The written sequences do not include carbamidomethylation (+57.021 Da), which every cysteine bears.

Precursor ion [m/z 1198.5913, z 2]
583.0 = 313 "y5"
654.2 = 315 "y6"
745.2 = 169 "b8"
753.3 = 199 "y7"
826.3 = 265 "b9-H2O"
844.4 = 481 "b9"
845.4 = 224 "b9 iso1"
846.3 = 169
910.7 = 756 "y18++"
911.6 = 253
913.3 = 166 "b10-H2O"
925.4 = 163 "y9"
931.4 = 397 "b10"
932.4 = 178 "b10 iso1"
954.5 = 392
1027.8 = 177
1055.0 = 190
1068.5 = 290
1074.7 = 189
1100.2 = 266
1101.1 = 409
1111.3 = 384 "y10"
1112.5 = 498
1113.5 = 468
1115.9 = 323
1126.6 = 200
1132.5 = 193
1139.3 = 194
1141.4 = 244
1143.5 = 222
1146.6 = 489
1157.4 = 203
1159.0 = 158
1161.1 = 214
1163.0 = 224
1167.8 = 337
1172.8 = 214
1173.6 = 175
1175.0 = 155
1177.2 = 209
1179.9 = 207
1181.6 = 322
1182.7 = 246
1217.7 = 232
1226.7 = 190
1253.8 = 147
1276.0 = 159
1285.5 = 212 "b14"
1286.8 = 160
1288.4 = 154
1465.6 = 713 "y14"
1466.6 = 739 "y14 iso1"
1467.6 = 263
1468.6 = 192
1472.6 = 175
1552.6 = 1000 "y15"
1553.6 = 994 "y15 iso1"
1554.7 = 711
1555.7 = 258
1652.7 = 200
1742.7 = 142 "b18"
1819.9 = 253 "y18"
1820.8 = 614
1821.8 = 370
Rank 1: GVADFSPAVSPSGIWTAVASYGEK, very high, 99%
Mods: none | Chemical formula: C109H162N26O35 | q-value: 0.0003 | Measured neutral mass: 2395.168 Da | Order not fixed by the main ion series: G1-S6, P7-A8, P11-I14, T16-A17, S20-K24

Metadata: Enzyme used for proteolysis: trypsin. For these spectra the fragmentation method was CID. Fragment m/z values are accurate only to about 0.5.